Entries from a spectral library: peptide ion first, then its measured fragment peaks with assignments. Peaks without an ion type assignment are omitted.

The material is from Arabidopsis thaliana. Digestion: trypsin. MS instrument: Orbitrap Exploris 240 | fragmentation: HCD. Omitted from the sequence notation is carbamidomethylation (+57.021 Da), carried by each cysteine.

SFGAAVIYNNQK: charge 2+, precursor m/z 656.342
120.081 [478] (F immonium)
129.103 [341] (y1-H2O+)
136.076 [168] (Y immonium)
207.113 [999] (a2+)
235.108 [215] (b2+)
242.150 [193] (int. AAV)
292.132 [388] (b3+)
779.406 [405] (y6+)
878.476 [267] (y7+)
949.514 [198] (y8+)
1077.571 [223] (y10+)
Estimated probability: 0.99

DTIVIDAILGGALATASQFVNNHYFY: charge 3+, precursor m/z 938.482
120.081 [999] (F immonium)
136.076 [330] (Y immonium)
189.088 [126] (a2+)
199.071 [120] (b2-H2O+)
213.160 [125] (int. IV)
217.083 [209] (b2+)
299.173 [122] (int. LGGA)
300.157 [197] (int. IDA)
312.156 [836] (b3-H2O+)
330.166 [436] (b3+)
413.245 [116] (int. IDAI)
429.236 [468] (b4+)
542.312 [154] (b5+)
629.279 [111] (y4+)
657.339 [137] (b6+)
728.388 [285] (b7+)
841.469 [165] (b8+)
1103.513 [127] (y8+)
1318.592 [154] (y10+)
1389.616 [111] (y11+)
1490.663 [147] (y12+)
1561.715 [120] (y13+)
Estimated probability: 0.99